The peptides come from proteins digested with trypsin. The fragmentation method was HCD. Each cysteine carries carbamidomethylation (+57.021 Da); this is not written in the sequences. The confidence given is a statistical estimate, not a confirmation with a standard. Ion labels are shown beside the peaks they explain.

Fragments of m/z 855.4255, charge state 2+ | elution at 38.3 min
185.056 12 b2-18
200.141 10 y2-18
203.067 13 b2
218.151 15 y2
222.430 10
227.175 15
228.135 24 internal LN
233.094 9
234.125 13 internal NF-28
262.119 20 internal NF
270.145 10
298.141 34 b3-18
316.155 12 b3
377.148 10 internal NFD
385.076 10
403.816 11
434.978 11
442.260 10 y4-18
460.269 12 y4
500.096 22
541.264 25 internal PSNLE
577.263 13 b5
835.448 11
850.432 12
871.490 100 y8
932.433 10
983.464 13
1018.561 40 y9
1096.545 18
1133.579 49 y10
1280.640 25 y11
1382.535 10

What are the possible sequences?
DSLNFDFPSNLEIAK
Estimated probability: 99%
Alternatives: none

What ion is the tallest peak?
Identity of m/z 871.490: y8 - the last 8 residues (PSNLEIAK), charge 1+.

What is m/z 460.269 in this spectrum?
The peak at m/z 460.269 is y4: the last 4 residues (EIAK), charge 1+.